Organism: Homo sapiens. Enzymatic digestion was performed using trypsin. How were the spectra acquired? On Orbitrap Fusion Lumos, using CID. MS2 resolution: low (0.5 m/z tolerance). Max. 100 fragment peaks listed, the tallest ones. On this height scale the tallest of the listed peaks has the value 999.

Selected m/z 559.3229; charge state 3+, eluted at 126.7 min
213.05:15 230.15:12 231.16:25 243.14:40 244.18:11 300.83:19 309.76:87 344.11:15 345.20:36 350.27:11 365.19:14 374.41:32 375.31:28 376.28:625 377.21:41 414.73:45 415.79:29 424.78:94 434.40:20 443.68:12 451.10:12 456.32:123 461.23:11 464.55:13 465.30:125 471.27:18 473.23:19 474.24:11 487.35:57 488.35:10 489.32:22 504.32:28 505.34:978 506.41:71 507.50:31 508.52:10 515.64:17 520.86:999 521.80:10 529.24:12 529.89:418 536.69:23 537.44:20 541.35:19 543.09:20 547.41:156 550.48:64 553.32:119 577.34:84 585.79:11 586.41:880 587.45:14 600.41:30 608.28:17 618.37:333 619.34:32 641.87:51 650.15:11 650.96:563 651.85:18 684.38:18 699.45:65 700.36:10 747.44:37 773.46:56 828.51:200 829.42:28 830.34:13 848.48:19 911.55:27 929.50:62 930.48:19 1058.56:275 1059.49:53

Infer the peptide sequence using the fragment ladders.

At charge 3+, a precursor m/z of 559.3229 gives a neutral mass of 1674.947 Da.

y series (read from the C-terminus; start 19.018, water plus a proton):
y1 376.28: +357.26 = K(+229.16)
y2 505.34: +129.06 = E
y3 618.37: +113.03 = L/I
y4 747.44: +129.07 = E
Last y -> MH+ (whole peptide): 928.51 = an unresolved gap

b-ion series, N-terminus onward, starting at 1.007 (a proton):
b? 699.45: +698.44 = an unresolved gap
b? 828.51: +129.06 = E
b? 929.50: +100.99 = T
b? 1058.56: +129.06 = E
Gap between the last b ion and the whole peptide (MH+, less water): 599.38 = an unresolved gap

These steps get as far as [698.44 Da]ETELEK[TMT6plex], leaving the gaps open. Read L as L or I.

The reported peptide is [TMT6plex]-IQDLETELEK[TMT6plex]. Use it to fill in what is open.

[TMT6plex]-IQDL accounts for the 698.44 gap (calc. 698.417).
Its calculated mass is 1674.945 Da, and the precursor gives 1674.947.

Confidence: 99%
Peak assignments: y1 +K[TMT6plex] at 376.28, y2 +E at 505.34, y3 +L at 618.37, y3²⁺ at 309.76, y4 +E at 747.44, y4²⁺ at 374.41, y5²⁺ +T at 424.78, y6²⁺ +E at 489.32, b4 at 699.45, b5 +E at 828.51, b5²⁺ at 414.73, b6 +T at 929.50, b6²⁺ at 465.30, b7 +E at 1058.56, b7²⁺ at 529.89, b9²⁺ +LE at 650.96, y2-H2O at 487.35, y3-H2O at 600.41, b6-H2O at 911.55, b6-H2O²⁺ at 456.32, b7-H2O²⁺ at 520.86, b8-H2O²⁺ at 577.34, b9-H2O²⁺ at 641.87, b8²⁺ or b3 at 586.41, p-H2O³⁺ at 553.32, y1 13C at 377.21, y2-H2O 13C at 488.35, y2 13C at 506.41, y3 13C at 619.34, b4 13C at 700.36, b5 13C at 829.42, b6 13C at 930.48, b7 13C at 1059.49